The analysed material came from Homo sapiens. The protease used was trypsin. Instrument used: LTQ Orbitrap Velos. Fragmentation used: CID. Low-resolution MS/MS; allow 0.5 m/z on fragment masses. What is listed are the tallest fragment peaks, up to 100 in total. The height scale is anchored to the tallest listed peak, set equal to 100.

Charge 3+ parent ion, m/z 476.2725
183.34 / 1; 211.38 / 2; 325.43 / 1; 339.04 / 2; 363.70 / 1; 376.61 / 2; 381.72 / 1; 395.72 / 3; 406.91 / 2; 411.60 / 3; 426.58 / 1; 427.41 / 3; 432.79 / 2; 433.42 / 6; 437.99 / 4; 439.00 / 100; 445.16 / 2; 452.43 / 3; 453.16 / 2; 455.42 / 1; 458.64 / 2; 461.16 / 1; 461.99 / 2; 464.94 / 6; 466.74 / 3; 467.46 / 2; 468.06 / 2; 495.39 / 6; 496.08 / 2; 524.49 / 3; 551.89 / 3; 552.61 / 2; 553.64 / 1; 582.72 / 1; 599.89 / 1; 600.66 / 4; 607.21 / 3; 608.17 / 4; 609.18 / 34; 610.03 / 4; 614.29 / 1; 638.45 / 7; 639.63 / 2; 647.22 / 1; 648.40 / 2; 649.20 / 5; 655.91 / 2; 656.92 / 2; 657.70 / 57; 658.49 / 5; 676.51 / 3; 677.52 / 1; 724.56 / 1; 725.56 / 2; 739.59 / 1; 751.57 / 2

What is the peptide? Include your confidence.
LPNLTHLNLSGNK(+6.02) (confidence 99%)

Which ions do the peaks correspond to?
y7(2+) at 376.61 | y12(3+) at 439.00 | b8(2+) at 452.43 | y9(2+) at 495.39 | y5 at 524.49 | y10(2+) at 551.89 | y11(2+) at 609.18 | y6 at 638.45 | y6 M+1 at 639.63 | y12(2+) at 657.70 | b6 at 676.51 | b6 M+1 at 677.52

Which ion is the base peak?
At m/z 439.00: y12(3+), corresponding to the last 12 residues (PNLTHLNLSGNK), charge 3+.